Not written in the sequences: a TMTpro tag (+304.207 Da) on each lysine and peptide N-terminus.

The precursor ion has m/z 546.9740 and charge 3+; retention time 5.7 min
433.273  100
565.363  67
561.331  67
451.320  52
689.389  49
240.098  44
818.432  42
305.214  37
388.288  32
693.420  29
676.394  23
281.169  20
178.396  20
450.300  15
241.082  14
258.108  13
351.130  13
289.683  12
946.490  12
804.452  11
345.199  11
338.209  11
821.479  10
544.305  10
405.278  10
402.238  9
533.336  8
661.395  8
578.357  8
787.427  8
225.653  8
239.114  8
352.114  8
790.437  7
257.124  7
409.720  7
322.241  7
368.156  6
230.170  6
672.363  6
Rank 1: QQQEQQNK
Estimated probability: 0.99
Other possibilities: none found
Modifications: only the fixed ones
Elemental formula: C56[13C]14H117N17[15N]4O23
Precursor mass error: +1.2 ppm
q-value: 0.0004
Organism: Saccharomyces cerevisiae
Neutral mass: 1637.900 Da
Explained peaks:
433.273  100 <b1>
565.363  67 <y2>
561.331  67 <b2>
451.320  52 <y1>
689.389  49 <b3>
240.098  44 <internal QE-H2O>
818.432  42 <b4>
305.214  37 <tag ion>
388.288  32 <?>
693.420  29 <y3>
676.394  23 <y3-NH3>
281.169  20 <?>
178.396  20 <?>
450.300  15 <?>
241.082  14 <?>
258.108  13 <internal QE>
351.130  13 <?>
289.683  12 <?>
946.490  12 <b5>
804.452  11 <y4-NH3>
345.199  11 <?>
338.209  11 <?>
821.479  10 <y4>
544.305  10 <b2-NH3>
405.278  10 <a1>
402.238  9 <?>
533.336  8 <a2>
661.395  8 <a3>
578.357  8 <?>
787.427  8 <?>
225.653  8 <?>
239.114  8 <?>
352.114  8 <?>
790.437  7 <a4>
257.124  7 <internal QQ>
409.720  7 <?>
322.241  7 <?>
368.156  6 <?>
230.170  6 <?>
672.363  6 <b3-NH3>

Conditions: Species: Saccharomyces cerevisiae. The sample: strain: W303; material: cells; genotype: wild type; medium: YEPD (yeast extract, peptone, glucose); method: TMT isobaric labelling. Proteolytic enzyme: trypsin. The data were collected using HCD fragmentation.